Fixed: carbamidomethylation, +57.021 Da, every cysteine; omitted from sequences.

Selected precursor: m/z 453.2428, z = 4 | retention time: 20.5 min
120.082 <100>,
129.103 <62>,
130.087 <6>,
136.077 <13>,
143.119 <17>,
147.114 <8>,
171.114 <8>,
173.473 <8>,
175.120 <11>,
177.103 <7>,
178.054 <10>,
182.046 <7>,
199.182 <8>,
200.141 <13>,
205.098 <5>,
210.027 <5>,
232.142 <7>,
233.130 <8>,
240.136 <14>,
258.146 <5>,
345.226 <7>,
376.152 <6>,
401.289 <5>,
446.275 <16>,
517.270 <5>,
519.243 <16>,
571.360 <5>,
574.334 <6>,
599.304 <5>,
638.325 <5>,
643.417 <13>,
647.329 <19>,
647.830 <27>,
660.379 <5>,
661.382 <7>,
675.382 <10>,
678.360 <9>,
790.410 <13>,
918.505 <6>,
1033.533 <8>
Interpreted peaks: 175.12 y1+ +R, 232.14 y2+ +G, 345.23 y3+ +L, 446.28 y4+ +T, 574.33 y5+ +Q, 675.38 y6+ +T, 790.41 y7+ +D, 918.51 y8+ +K, 1033.53 y9+ +D, 517.27 y9++, 647.33 y11++ +PY, 205.10 b2+ +FG, 638.33 y11-H2O++, 177.10 a2+, 143.12 int(GI-CO), 171.11 int(GI), 200.14 int(AK), 376.15 int(PYD), 120.08 imm(F), 136.08 imm(Y), 647.83 y11++ isotope
Assignment: FGIAKPYDKDTQTLGR, probability 99%
Mods: none
Calculated mass: 1808.9421 Da
Matched intensity: 60%
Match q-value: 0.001
Organism: Kuenenia stuttgartiensis
Measured neutral mass: 1808.942 Da

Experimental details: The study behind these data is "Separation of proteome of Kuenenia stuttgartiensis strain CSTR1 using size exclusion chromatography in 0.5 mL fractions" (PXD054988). Derived from Candidatus Kuenenia stuttgartensis. Conditions of this sample: run type: fraction series; strain: CSTR1; material: cell extract; extract: size exclusion fraction F17 (0.5 mL); fraction: F17. The protein sample was treated with trypsin for digestion. Instrument = Orbitrap Fusion; fragmentation = HCD.